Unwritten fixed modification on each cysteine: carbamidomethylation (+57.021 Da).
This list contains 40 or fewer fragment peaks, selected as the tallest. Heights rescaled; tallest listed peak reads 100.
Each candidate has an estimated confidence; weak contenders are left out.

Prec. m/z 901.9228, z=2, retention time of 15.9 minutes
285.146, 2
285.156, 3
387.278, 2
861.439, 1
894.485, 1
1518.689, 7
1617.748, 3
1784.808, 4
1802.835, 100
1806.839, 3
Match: NAVFEEDHDEMVIVR
Match confidence: 90%
Modified residues: none | Precursor error: +0.3 ppm | Protein: GTP cyclohydrolase 1 (FOL2, P51601) | Protein positions: 110-124 | Protein's organism: Saccharomyces cerevisiae | Neutral mass: 1801.831 Da
Assigned peaks:
* 1802.835 = parent
* 1518.689 = y12
* 285.156 = b3
* 1617.748 = y13
* 387.278 = y3
* 861.439 = y7

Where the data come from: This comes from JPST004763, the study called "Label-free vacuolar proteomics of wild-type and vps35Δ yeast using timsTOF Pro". The sample was sourced from Saccharomyces cerevisiae. The sample: strain: BY4741; material: isolated vacuoles; genotype: vps35 deletion; time: stationary phase. Enzyme used for proteolysis: trypsin. The experiment used timsTOF Pro as its mass spectrometer.